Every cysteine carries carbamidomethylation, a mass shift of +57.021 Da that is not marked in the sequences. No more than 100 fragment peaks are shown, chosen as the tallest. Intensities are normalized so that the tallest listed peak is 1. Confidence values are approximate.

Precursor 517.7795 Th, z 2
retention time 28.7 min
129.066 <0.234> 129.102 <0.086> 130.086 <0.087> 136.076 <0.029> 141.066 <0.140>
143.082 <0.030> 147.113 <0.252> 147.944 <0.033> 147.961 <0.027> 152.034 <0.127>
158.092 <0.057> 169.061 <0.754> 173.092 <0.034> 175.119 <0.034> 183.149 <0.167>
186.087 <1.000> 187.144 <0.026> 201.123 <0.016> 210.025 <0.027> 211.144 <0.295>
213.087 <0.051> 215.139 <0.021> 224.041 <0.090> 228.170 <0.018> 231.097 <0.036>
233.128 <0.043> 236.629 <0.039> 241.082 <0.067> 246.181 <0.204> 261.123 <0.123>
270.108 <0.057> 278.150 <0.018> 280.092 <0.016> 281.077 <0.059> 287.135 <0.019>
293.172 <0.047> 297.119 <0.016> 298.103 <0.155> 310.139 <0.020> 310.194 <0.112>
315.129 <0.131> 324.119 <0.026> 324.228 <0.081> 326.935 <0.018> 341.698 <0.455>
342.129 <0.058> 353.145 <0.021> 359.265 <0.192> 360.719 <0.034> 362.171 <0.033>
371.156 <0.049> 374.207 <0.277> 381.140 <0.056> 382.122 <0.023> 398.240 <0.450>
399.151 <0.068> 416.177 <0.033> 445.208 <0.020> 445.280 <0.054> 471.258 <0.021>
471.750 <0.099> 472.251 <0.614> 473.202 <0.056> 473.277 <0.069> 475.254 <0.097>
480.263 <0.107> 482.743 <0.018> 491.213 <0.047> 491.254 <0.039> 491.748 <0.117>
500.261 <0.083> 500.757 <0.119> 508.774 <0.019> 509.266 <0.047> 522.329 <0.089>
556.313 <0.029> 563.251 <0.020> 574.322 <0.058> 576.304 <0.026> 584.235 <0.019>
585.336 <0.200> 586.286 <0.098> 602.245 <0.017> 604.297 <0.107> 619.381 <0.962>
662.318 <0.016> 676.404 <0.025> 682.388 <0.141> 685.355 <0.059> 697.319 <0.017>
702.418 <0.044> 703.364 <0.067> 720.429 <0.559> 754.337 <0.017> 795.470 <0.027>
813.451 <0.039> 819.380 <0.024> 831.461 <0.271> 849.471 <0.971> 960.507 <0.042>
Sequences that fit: {"GQETPYLVK": "high"}
Molecular formula: C47H75N11O15 | Calculated monoisotopic mass: 1033.5444 Da | Bonds covered: 7 of 8 | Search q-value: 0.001 | Protein: Segment polarity protein dishevelled homolog DVL-3 (DVL3, Q92997) | Residues: 12-20 | Measured neutral mass: 1033.544 Da | Peptide ends: one end was not made by the enzyme | Order not fixed by the main ion series: G1-Q2
Marked peaks: 129.102 [y1-H2O+], 130.086 [y1-NH3+], 136.076 [immonium Y], 147.113 [y1+], 158.092 [a2+], 169.061 [b2-NH3+], 186.087 [b2+], 213.087 [int(ET-H2O)], 228.170 [y2-H2O+], 231.097 [int(ET)], 233.128 [int(PY-CO)], 246.181 [y2+], 261.123 [int(PY)], 287.135 [a3+], 297.119 [b3-H2O+], 298.103 [b3-NH3+], 310.194 [y5++], 315.129 [b3+], 359.265 [y3+], 360.719 [y6++], 362.171 [int(TPY)], 374.207 [int(PYL)], 399.151 [b4-NH3+], 416.177 [b4+], 473.277 [int(PYLV)], 475.254 [int(TPYL)], 480.263 [y8-H2O++], 491.213 [int(ETPY)], 508.774 [prec-H2O++], 509.266 [prec-NH3++], 522.329 [y4+], 619.381 [y5+], 702.418 [y6-H2O+], 720.429 [y6+], 831.461 [y7-H2O+], 849.471 [y7+], 960.507 [y8-NH3+]

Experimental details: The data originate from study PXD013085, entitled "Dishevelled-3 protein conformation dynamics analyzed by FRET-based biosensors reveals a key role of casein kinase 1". Taxonomy: Homo sapiens. The sample: strain: HEK293; material: immunoprecipitated FLAG-DVL3 gel band from cells; genotype: FLAG-DVL3 overexpression; extract: in-gel trypsin/chymotrypsin digest, unenriched; method: nanoLC-MS/MS DDA HCD, 65 min gradient. The protease used was trypsin. The fragmentation method was HCD.